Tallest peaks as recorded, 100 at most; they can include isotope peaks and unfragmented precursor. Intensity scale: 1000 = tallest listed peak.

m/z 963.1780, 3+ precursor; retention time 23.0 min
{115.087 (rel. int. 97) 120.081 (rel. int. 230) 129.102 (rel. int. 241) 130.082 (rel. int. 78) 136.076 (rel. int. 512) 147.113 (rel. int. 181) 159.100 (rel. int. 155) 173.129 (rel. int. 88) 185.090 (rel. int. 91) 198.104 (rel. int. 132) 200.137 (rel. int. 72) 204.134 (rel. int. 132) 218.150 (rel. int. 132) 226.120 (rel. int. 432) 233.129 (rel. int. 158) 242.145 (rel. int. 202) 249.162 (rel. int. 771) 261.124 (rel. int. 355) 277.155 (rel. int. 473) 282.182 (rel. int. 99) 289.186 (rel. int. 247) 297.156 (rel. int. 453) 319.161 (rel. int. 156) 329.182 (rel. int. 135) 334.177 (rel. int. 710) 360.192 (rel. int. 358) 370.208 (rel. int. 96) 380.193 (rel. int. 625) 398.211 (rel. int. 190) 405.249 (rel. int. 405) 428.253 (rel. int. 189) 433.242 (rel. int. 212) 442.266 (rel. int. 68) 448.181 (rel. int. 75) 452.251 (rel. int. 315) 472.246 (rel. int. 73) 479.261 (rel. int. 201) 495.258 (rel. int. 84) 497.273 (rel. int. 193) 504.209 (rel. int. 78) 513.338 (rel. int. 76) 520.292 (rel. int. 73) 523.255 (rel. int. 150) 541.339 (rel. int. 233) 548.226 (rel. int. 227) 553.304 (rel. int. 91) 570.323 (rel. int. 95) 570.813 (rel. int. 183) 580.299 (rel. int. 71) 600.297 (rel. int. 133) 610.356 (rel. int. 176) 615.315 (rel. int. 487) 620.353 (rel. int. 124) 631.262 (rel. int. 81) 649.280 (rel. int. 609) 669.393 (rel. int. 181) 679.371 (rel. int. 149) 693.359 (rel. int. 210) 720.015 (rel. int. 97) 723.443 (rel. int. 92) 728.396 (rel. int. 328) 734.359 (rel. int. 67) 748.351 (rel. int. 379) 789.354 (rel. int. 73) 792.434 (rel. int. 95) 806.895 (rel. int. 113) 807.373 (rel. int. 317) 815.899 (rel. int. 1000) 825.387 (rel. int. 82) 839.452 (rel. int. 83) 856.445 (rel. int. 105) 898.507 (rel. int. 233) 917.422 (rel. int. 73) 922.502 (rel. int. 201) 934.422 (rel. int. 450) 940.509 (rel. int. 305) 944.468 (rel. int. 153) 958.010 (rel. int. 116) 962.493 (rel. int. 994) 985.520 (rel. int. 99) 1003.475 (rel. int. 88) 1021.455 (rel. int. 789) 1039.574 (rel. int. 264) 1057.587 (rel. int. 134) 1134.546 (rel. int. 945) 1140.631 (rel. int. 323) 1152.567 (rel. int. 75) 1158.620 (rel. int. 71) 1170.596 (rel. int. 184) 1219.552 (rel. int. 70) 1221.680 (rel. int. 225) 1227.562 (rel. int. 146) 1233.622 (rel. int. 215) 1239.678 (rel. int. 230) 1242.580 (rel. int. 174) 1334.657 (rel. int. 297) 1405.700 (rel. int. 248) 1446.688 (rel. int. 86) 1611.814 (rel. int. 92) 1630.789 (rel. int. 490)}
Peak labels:
* 147.113 = y1 +K
* 204.134 = y2 +G
* 319.161 = y3 +N[Deamidated]
* 548.226 = y5 +ND
* 649.280 = y6 +T
* 748.351 = y7 +V
* 934.422 = y8 +W
* 1021.455 = y9 +S
* 1134.546 = y10 +L
* 1233.622 = y11 +V
* 1334.657 = y12 +T
* 1405.700 = y13 +A
* 1630.789 = y15 +PQ
* 815.899 = y15(2+)
* 428.253 = b4
* 541.339 = b5 +I
* 669.393 = b6 +Q
* 1057.587 = b10
* 1158.620 = b11 +T
* 129.102 = y1-H2O
* 631.262 = y6-H2O
* 806.895 = y15-H2O(2+)
* 856.445 = y16-H2O(2+)
* 282.182 = b3-H2O
* 839.452 = b8-H2O
* 940.509 = b9-H2O
* 1039.574 = b10-H2O
* 1140.631 = b11-H2O
* 1239.678 = b12-H2O
* 513.338 = a5
* 297.156 = int(PQA)
* 329.182 = int(SLQ)
* 370.208 = int(QIQ)
* 442.266 = int(SLQI)
* 497.273 = int(PQATV)
* 610.356 = int(PQATVL)
Match: VSLQIQSTTVTVPQATVLSWVTNDN[Deamidated]GK - 98%
Organism: Lacticaseibacillus casei
Neutral mass: 2886.512 Da
Residues the ladder does not order: V1-Q4, S7-V10, P13-Q14, N23-D24

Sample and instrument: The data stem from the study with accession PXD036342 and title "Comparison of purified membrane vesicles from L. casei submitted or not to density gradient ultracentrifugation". The specimen is from Lacticaseibacillus casei BL23. Conditions of this sample: strain: BL23; genome: NC_010999; material: membrane vesicles from culture supernatant; medium: MRS; time: 24 h growth; extract: vesicles by ultracentrifugation only; fraction: intense gel band 1. Digestion: trypsin. These spectra were measured on Orbitrap Exploris 480.